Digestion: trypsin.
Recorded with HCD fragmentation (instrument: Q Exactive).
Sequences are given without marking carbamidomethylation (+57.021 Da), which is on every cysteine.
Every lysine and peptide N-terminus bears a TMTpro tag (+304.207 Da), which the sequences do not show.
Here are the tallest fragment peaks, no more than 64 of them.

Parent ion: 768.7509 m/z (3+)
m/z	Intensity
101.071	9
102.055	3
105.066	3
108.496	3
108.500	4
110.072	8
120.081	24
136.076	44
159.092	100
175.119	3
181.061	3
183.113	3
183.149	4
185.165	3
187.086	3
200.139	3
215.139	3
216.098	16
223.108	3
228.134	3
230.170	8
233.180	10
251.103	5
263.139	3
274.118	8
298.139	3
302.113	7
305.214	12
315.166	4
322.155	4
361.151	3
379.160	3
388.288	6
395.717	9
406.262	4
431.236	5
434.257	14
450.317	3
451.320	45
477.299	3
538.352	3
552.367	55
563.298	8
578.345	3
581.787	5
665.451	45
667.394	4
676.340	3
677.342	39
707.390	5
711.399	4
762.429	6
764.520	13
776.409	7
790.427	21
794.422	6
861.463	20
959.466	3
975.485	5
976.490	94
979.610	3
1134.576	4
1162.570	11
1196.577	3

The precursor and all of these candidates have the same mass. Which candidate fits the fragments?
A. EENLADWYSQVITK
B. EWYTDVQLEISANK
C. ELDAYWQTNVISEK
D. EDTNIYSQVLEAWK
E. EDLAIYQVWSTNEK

EENLADWYSQVITK, candidate A.

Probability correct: 0.99
Peak annotations: 159.092: immonium W | 976.490: b6 | 552.367: y2 | 451.320: y1 | 665.451: y3 | 136.076: immonium Y | 677.342: b3 | 790.427: b4 | 861.463: b5 | 216.098: internal-SQ | 434.257: b1 | 764.520: y4 | 305.214: whole tag | 1162.570: b7 | 101.071: immonium Q | 274.118: internal-DW-CO | 563.298: b2 | 302.113: internal-DW | 762.429: a4 | 251.103: internal-YS | 315.166: internal-SQV | 1134.576: a7 | 406.262: a1 | 979.610: y6 | 223.108: internal-YS-CO | 200.139: internal-NL-CO | 361.151: internal-YSQ-H2O | 102.055: immonium E | 228.134: internal-NL | 215.139: internal-IT | 379.160: internal-YSQ | 959.466: b6-NH3